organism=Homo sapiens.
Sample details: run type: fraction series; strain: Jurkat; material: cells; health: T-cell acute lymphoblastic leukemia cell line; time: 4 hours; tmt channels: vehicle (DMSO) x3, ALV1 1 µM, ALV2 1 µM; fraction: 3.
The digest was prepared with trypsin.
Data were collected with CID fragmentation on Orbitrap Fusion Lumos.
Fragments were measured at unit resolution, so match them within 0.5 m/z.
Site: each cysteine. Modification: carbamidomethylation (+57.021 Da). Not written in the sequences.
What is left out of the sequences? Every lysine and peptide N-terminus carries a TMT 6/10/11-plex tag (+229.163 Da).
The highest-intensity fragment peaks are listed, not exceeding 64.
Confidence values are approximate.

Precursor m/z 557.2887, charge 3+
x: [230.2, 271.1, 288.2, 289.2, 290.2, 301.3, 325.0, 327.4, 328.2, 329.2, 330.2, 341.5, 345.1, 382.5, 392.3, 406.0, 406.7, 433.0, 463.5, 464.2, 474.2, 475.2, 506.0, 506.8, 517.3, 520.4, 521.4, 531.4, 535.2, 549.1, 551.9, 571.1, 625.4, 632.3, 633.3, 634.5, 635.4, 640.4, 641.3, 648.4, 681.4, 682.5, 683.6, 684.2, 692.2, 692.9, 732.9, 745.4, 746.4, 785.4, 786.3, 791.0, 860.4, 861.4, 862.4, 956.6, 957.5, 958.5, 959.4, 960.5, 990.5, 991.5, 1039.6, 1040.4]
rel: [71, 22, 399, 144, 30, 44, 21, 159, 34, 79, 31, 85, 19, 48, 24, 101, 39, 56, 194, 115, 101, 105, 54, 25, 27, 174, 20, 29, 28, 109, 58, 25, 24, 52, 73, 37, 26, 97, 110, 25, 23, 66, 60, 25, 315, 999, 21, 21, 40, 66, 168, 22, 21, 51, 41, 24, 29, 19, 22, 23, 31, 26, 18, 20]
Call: QWHEDITQDLR
Estimated confidence: high, 99%
Molecular formula: C70[13C]4H113N20[15N]O23 | Monoisotopic mass: 1668.8423 Da | Matched intensity: 24% | Bond coverage: 6 of 10 | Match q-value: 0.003 | Order not shown by the fragments: Q1-H3, Q8-D9, L10-R11
Assignments: 288.2 is y2, 692.2 is b9^2+, 463.5 is b5^2+, 406.0 is b4^2+, 341.5 is b3^2+, 632.3 is y5, 531.4 is y4, 681.4 is b3, 860.4 is y7, 745.4 is y6